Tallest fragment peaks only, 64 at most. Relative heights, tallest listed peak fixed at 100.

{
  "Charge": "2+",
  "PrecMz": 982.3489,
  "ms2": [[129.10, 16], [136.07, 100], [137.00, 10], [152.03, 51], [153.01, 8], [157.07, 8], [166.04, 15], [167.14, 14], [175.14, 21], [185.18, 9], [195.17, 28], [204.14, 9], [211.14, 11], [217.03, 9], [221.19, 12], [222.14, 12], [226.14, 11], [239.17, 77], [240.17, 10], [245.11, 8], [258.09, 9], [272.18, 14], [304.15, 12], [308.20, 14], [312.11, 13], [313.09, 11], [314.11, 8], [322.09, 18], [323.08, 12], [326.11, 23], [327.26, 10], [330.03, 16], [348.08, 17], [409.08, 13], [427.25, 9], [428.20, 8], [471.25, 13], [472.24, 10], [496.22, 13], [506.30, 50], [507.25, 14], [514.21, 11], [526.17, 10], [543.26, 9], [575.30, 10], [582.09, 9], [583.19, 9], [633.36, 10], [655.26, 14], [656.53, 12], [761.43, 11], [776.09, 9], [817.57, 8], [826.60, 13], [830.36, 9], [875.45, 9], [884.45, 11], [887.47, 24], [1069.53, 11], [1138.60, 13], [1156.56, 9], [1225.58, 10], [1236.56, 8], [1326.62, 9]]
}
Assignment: THSTSS(+79.97)S(+79.97)IGSGES(+79.97)PFSR
Estimated probability: 0.45
Other candidates: THSTSS(+79.97)SIGS(+79.97)GES(+79.97)PFSR 0.25; THSTSSS(+79.97)IGS(+79.97)GES(+79.97)PFSR 0.20; THSTS(+79.97)SS(+79.97)IGSGES(+79.97)PFSR 0.05
Same sequence; the site is what is uncertain.
Protein: Protein NDRG3 (Ndrg3, Q9QYF9)
Measured neutral mass: 1962.683 Da
Assignments (first sequence):
157.07	y1-H2O
175.14	y1
211.14	a2
221.19	b2-H2O
239.17	b2
245.11	y2-NH3
308.20	b3-H2O
326.11	b3
427.25	b4
496.22	b5-H2O
506.30	y4
507.25	y4 13C
514.21	b5
575.30	y5-H3PO4
655.26	y5-H2O
761.43	y7-H3PO4

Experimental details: Sample: Mus musculus. Acquired on Orbitrap Fusion Lumos. The fragment scans are low resolution (about ±0.5 m/z).